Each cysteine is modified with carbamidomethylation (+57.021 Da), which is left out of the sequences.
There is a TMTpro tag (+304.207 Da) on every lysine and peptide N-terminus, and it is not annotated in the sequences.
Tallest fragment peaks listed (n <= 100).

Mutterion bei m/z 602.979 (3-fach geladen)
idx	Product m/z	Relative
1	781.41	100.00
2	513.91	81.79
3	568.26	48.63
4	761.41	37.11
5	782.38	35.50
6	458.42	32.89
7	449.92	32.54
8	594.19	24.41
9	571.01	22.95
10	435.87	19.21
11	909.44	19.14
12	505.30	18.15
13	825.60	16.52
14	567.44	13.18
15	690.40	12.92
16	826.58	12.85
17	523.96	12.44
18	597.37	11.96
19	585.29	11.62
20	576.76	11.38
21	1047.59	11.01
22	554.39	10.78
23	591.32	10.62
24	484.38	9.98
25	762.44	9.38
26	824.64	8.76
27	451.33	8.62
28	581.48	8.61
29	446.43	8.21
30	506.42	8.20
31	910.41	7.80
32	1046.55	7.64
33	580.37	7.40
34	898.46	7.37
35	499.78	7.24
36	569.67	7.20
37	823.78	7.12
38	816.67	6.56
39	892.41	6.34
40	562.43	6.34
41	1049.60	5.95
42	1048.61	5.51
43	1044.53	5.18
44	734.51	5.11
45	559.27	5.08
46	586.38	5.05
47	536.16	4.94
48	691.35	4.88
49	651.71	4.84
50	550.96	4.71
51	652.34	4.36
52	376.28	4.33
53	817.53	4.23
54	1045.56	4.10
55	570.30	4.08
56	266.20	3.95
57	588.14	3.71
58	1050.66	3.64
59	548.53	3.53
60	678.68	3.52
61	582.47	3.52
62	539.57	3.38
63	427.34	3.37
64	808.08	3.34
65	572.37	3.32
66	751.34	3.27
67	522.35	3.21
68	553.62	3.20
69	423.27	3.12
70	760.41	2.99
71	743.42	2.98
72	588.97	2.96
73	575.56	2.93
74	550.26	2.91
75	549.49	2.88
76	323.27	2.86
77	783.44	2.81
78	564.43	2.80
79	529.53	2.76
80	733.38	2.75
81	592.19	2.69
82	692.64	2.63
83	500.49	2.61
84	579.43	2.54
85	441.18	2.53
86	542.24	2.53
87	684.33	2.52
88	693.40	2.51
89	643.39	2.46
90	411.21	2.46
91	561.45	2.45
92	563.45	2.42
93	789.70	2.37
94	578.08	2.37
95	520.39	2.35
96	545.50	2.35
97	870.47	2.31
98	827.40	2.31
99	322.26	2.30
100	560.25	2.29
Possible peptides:
1. AEGQAHQPNFTFR: firm, 99%
Formula: C74[13C]7H120N22[15N]2O23 | From protein: RISC-loading complex subunit TARBP2 (TARBP2, Q15633) | Organism: Homo sapiens | Observed mass: 1805.915 Da | Order taken from the database: G3-Q4, F12-R13
Fragment matches: 322.26 = y2 | 376.28 = b1 | 423.27 = y3 | 446.43 = y7-H2O²⁺ | 449.92 = b6²⁺ | 505.30 = b2 | 506.42 = b2+i | 513.91 = b7²⁺ | 523.96 = y8²⁺ | 559.27 = y9²⁺ | 570.30 = y4 | 597.37 = parent-H2O³⁺ | 684.33 = y5 | 690.40 = b4 | 691.35 = b4+i | 761.41 = b5 | 762.44 = b5+i | 781.41 = y6 | 782.38 = y6+i | 898.46 = b6 | 909.44 = y7 | 910.41 = y7+i | 1046.55 = y8

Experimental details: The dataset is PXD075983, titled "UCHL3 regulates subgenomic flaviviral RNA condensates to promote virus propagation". Source organism: Homo sapiens. Recorded for this sample: strain: HEK293; material: streptavidin pulldown of cell lysate; extract: biotinylated proteins (BASU proximity labelling, streptavidin enrichment); mixed conditions: ZIKV sfRNA-BoxB or control RNA motif, Zika virus or mock infection. Protein cleavage by trypsin. The instrument in this experiment was Q Exactive HF; ions were fragmented by CID. The fragment scans are low resolution (about ±0.5 m/z).